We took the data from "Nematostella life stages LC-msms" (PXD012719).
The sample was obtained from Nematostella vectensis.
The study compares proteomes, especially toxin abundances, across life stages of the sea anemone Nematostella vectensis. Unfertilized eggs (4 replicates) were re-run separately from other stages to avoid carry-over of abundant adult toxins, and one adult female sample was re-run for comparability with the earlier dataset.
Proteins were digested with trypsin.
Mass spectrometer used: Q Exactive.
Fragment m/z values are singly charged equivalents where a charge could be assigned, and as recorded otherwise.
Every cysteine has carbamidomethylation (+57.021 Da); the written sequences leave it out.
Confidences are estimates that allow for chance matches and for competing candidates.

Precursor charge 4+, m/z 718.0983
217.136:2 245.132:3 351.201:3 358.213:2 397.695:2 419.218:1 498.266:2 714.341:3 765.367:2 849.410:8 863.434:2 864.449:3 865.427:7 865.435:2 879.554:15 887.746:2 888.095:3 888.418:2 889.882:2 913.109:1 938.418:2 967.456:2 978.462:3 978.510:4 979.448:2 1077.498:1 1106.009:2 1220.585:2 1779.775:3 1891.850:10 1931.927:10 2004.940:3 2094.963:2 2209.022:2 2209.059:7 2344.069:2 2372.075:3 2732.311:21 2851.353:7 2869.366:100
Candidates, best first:
#1 HADRLNSAIIYDRDYQYNYFGFK - 0.99
Monoisotopic mass: 2868.3620 Da
Precursor error: +0.7 ppm
Explained intensity: 34%
Bond coverage: 12 of 22
Source protein: Ribonucleoside-diphosphate reductase (NEMVEDRAFT_v1g158066, A7RFW8)
Taxon: Nematostella vectensis
Measured neutral mass: 2868.364 Da
Peak annotations:
mz,ion
351.201,y3
397.695,b7++
498.266,y4
849.410,y20+++
865.427,b8
887.746,y21+++
889.882,y13++
938.418,y7
978.510,b9
1891.850,y14
1931.927,b16
2004.940,y15
2094.963,b17
2209.059,b18
2372.075,b19
2732.311,y22